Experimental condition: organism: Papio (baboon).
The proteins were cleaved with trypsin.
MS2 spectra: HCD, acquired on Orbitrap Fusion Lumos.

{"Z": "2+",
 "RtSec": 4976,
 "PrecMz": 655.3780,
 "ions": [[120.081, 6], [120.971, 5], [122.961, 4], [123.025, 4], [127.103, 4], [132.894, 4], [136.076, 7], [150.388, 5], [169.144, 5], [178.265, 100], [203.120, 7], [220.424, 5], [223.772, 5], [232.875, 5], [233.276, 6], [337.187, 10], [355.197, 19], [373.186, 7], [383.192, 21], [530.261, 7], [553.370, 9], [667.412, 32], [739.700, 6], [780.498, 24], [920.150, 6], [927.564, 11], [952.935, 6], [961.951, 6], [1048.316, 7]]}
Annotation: y5 = 553.370, y7 +GG = 667.412, y8 +L = 780.498, y9 +F = 927.564, b4 = 383.192, b5 +F = 530.261, a4 = 355.197, imm. F = 120.081
Proposed peptides:
* [-17.0265]-QGTIFLGGPPLVK, 0.90
Calculated monoisotopic mass: 1308.7442 Da; Explained intensity: 38%; Backbone bonds with an ion: 4 of 12; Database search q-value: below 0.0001; Protein match: Methylcrotonoyl-CoA carboxylase beta chain, mitochondrial (MCCC2, A0A096NBM9); Position in protein: 236-248; Measured neutral mass: 1308.741 Da; Order taken from the database: Q1-I4, P9-K13